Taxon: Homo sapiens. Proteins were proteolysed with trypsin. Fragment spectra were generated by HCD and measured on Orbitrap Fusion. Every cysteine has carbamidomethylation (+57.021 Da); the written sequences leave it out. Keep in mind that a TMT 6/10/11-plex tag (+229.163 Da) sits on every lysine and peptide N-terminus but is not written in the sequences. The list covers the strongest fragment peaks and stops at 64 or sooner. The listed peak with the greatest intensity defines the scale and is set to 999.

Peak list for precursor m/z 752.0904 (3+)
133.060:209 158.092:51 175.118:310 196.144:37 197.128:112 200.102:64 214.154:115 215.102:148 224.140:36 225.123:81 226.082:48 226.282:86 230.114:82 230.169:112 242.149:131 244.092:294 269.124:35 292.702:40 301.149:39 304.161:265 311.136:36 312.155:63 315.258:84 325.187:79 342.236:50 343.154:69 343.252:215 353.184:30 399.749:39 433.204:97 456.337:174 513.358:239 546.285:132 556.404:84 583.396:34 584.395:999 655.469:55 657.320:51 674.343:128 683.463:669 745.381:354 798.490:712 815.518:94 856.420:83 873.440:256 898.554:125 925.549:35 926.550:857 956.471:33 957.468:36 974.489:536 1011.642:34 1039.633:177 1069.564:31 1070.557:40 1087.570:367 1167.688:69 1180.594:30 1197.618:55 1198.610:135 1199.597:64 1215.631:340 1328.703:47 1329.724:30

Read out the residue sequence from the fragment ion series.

For precursor m/z 752.0904 and charge 3+: neutral mass 2253.249 Da.

y series, read from the C-terminus, starting from water plus a proton (19.018):
y1 175.118: +156.100 = R
y2 304.161: +129.043 = E
y3 433.204: +129.043 = E
y4 546.285: +113.081 = L/I
y5 674.343: +128.058 = Q
y6 745.381: +71.038 = A
y7 873.440: +128.059 = Q
y8 974.489: +101.049 = T
y9 1087.570: +113.081 = L/I
y10 1215.631: +128.061 = Q
y11 1328.703: +113.072 = L/I
Subtracting the last y ion from MH+: 925.55 = a stretch of undetermined residues

b ladder (N-terminus first), start = proton (1.007):
b1 343.252: +342.245 = L/I with the terminal +229.16
b2 456.337: +113.085 = L/I
b3 513.358: +57.021 = G
b4 584.395: +71.037 = A
b5 683.463: +99.068 = V
b6 798.490: +115.027 = D
b7 926.550: +128.060 = Q
b8 1039.633: +113.083 = L/I
b9 1167.688: +128.055 = Q

The match is the peptide IIGAVDQIQLTQAQLEER. Its calculated mass is 2253.253 Da. The mass differences alone cannot distinguish L from I.

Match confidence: near certain, 99%
Fragment ions:
y1-NH3: 158.092
y1: 175.118
int QA: 200.102
int QI-CO: 214.154
int VD: 215.102
int TQ: 230.114
tag ion: 230.169
int QI: 242.149
int DQ: 244.092
int TQA: 301.149
y2: 304.161
a1: 315.258
b1: 343.252
y3: 433.204
b2: 456.337
b3: 513.358
y4: 546.285
a4: 556.404
b4: 584.395
a5: 655.469
y5-NH3: 657.320
y5: 674.343
b5: 683.463
y6: 745.381
b6: 798.490
y7-NH3: 856.420
y7: 873.440
a7: 898.554
b7: 926.550
y8-H2O: 956.471
y8-NH3: 957.468
y8: 974.489
a8: 1011.642
b8: 1039.633
y9-H2O: 1069.564
y9: 1087.570
b9: 1167.688
y10-H2O: 1197.618
y10-NH3: 1198.610
y10: 1215.631
y11: 1328.703